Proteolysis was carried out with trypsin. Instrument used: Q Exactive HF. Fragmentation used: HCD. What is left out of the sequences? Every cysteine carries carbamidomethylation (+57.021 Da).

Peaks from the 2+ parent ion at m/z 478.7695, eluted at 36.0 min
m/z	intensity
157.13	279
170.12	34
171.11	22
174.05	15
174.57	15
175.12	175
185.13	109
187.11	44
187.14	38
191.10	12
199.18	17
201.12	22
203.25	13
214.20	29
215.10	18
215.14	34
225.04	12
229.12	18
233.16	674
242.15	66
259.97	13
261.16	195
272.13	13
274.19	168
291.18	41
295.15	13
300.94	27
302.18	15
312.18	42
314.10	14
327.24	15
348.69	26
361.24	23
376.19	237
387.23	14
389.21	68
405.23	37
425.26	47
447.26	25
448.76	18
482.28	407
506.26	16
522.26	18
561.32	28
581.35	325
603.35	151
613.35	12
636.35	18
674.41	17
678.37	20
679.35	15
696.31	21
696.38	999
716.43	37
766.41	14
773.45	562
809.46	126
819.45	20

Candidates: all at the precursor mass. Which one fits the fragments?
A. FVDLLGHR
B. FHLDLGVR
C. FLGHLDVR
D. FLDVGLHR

D fits best. b and y ions matched to peaks: 5 for A, 4 for B, 8 for C and 12 for D.

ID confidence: secure
Identified fragments: 171.11 (int. GL); 175.12 (y(1)+); 187.11 (int. DV-CO); 201.12 (int. LD-CO); 215.10 (int. DV); 229.12 (int. LD); 233.16 (a(2)+); 261.16 (b(2)+); 272.13 (int. DVG); 291.18 (y(5)++); 295.15 (y(2)-NH3+); 312.18 (y(2)+); 348.69 (y(6)++); 376.19 (b(3)+); 405.23 (y(7)++); 425.26 (y(3)+); 482.28 (y(4)+); 581.35 (y(5)+); 678.37 (y(6)-H2O+); 679.35 (y(6)-NH3+); 696.38 (y(6)+); 809.46 (y(7)+)